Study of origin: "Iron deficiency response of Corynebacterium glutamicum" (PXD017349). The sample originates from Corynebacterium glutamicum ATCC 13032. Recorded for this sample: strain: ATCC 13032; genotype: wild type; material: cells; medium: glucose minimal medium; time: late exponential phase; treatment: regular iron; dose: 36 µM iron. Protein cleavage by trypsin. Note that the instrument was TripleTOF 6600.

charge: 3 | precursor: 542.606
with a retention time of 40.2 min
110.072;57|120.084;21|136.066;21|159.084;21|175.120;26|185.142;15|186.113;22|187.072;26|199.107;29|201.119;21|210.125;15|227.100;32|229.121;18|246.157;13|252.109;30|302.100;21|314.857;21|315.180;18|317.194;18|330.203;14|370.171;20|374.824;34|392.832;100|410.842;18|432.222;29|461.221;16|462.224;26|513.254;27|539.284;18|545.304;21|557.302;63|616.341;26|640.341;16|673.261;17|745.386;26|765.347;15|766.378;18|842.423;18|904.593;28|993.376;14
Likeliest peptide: QVHNFGTPEALDAAR
Confidence in the match: confident, 99%
Other candidates: none found
PTMs: none; Monoisotopic mass: 1624.7958 Da; Explained intensity: 27%; Protein match: 5-deoxy-glucuronate isomerase (Cgl0161, Q8NTZ0); Taxon: Corynebacterium glutamicum; Measured neutral mass: 1624.796 Da; Order taken from the database: Q1-P8
Ions assigned:
110.072;57 (imm(H))|120.084;21 (imm(F))|136.066;21 (?)|159.084;21 (?)|175.120;26 (y1+)|185.142;15 (?)|186.113;22 (?)|187.072;26 (?)|199.107;29 (?)|201.119;21 (?)|210.125;15 (b2-H2O+)|227.100;32 (?)|229.121;18 (?)|246.157;13 (y2+)|252.109;30 (?)|302.100;21 (?)|314.857;21 (?)|315.180;18 (?)|317.194;18 (y3+)|330.203;14 (?)|370.171;20 (?)|374.824;34 (?)|392.832;100 (?)|410.842;18 (?)|432.222;29 (y4+)|461.221;16 (b4-H2O+)|462.224;26 (?)|513.254;27 (?)|539.284;18 (?)|545.304;21 (y5+)|557.302;63 (?)|616.341;26 (y6+)|640.341;16 (?)|673.261;17 (?)|745.386;26 (y7+)|765.347;15 (?)|766.378;18 (?)|842.423;18 (?)|904.593;28 (?)|993.376;14 (?)